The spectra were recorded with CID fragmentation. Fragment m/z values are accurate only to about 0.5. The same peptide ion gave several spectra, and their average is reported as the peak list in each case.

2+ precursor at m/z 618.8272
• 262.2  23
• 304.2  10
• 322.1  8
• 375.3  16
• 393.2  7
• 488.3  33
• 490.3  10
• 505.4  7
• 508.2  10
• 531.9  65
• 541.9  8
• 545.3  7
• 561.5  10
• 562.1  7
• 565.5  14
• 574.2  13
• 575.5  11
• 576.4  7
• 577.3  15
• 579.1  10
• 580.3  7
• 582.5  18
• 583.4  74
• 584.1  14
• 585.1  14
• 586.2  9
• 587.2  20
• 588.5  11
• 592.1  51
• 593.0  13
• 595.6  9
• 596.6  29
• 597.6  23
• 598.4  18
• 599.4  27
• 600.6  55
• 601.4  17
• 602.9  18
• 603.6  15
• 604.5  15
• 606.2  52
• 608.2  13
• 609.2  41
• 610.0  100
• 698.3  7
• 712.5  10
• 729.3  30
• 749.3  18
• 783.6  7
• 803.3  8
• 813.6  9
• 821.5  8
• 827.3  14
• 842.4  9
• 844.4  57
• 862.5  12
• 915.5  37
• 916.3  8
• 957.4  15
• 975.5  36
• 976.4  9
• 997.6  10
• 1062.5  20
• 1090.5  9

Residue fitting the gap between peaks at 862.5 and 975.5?
The gap is 113.0, which matches leucine or isoleucine (L/I), residue mass 113.1.

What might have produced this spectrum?
  SSFADLQLIDK [firm, 99%]

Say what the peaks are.
610.0 [precursor-H2O(2+)], 531.9 [y9(2+)], 844.4 [y7], 915.5 [y8], 975.5 [b9], 488.3 [y4], 729.3 [y6], 262.2 [y2], 1062.5 [y9], 749.3 [b7], 375.3 [y3], 957.4 [b9-H2O], 862.5 [b8], 575.5 [y10(2+)], 490.3 [b5-H2O], 508.2 [b5], 304.2 [b3-H2O], 1090.5 [b10], 976.4 [b9 iso1], 322.1 [b3], 393.2 [b4]

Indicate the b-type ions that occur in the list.
b3, b4, b5, b7, b8, b9 and b10.

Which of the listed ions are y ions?
y2, y3, y4, y6, y7, y8, y9 and y10.

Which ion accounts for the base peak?
Ion precursor-H2O(2+) is the peak at m/z 610.0: the whole peptide after loss of water.